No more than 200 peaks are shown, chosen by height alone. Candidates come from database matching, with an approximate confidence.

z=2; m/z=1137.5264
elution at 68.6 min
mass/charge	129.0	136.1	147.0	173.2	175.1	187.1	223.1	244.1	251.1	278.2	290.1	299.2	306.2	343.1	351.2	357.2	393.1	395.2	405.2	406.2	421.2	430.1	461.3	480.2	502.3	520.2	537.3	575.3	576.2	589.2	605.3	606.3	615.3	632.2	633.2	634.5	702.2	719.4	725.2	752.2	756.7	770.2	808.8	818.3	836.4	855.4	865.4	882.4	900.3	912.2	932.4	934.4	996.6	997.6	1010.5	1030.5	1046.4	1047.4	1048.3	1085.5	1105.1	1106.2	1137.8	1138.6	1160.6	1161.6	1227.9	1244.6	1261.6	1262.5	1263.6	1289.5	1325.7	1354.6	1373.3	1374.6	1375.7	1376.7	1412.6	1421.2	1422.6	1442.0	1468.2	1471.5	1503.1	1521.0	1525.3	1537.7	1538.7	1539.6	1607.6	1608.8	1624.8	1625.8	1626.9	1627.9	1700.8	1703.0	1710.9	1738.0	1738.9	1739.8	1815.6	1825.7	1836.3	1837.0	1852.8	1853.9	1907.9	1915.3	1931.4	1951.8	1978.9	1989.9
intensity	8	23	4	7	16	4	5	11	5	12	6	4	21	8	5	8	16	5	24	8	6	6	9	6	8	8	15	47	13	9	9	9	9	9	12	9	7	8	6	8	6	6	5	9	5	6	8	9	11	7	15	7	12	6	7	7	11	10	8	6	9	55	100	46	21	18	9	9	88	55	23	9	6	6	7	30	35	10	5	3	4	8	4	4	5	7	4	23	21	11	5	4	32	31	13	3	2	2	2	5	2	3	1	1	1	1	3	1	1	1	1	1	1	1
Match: GSYNDLSYITNNNQDGIVMR
Assignment confidence: 99%
Chemical formula: C95H148N28O35S
Error: -0.0 ppm
Explained intensity: 45%
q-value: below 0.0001
Protein match: Phosphatidylserine decarboxylase proenzyme, mitochondrial (pisd.L, Q640X5)
Organism: Xenopus laevis
Measured neutral mass: 2273.038 Da
Stretches of unproven order: G1-D5, Q14-D15, G16-V18
Ions assigned: {"175.1": "y1", "306.2": "y2", "575.3": "y5", "818.3": "y7", "932.4": "y8", "1046.4": "y9", "1160.6": "y10", "1261.6": "y11", "1374.6": "y12", "1537.7": "y13", "1624.8": "y14", "1738.0": "y15", "537.3": "b5", "900.3": "b8", "1244.6": "y11-NH3", "290.1": "b3-H2O", "520.2": "b5-NH3", "632.2": "b6-H2O", "633.2": "b6-NH3", "719.4": "b7-H2O", "882.4": "b8-H2O", "1325.7": "b12-NH3", "1739.8": "b16-NH3", "1951.8": "b18-NH3", "405.2": "y3 or b4-NH3", "136.1": "Imm-Y", "576.2": "y5 13C", "1161.6": "y10 13C", "1262.5": "y11 13C", "1538.7": "y13 13C", "1625.8": "y14 13C", "1738.9": "y15 13C"}

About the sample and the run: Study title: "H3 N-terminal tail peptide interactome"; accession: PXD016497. The sample was sourced from Xenopus laevis. Recorded for this sample: material: egg extract; extract: biotinylated H3.3 N-terminal tail peptide pull-down, streptavidin beads. Proteolytic enzyme: trypsin. The spectra come from Orbitrap Fusion, and fragmentation was by HCD. Fragments were measured at unit resolution, so match them within 0.5 m/z.